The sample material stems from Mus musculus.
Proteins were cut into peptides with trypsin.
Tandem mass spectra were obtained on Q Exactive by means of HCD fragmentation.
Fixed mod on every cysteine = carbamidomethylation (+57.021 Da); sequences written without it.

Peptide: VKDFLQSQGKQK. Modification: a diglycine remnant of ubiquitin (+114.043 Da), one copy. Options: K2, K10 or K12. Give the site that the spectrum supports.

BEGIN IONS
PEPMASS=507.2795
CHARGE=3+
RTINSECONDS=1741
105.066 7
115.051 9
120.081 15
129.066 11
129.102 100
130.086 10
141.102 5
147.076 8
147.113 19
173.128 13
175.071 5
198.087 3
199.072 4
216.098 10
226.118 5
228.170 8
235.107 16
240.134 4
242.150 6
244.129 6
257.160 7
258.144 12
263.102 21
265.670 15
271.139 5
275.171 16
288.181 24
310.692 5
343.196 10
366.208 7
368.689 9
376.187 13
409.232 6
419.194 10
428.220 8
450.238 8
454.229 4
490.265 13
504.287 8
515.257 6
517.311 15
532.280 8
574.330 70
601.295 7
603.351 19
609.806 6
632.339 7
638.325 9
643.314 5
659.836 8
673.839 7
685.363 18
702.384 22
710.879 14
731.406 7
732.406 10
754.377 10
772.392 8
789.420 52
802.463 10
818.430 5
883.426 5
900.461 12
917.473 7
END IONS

Result: site K10, VKDFLQSQGK(gg)QK. y1 at 147.113 and y2 at 275.171: consistent with K10, not with K12. It is K10, and not K2, that fits y4 at 574.330, y5 at 702.384 and y6 at 789.420.

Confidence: 99%
Assigned peaks: 120.081 is imm(F); 129.102 is y1-18; 130.086 is y1-17; 147.113 is y1; 198.087 is int. QS-18; 216.098 is int. QS; 228.170 is b2; 235.107 is int. DF-28; 242.150 is int. LQ; 244.129 is int. KD; 257.160 is y2-18; 258.144 is y2-17; 263.102 is int. DF; 275.171 is y2; 343.196 is b3; 366.208 is b6^2; 376.187 is int. DFL; 450.238 is y7-18^2; 490.265 is b4; 515.257 is int. SQGK(gg); 517.311 is y3; 574.330 is y4; 603.351 is b5; 638.325 is y10-17^2; 685.363 is y5-17; 702.384 is y5; 710.879 is y11^2; 731.406 is b6; 772.392 is y6-17; 789.420 is y6; 818.430 is b7; 900.461 is y7-17; 917.473 is y7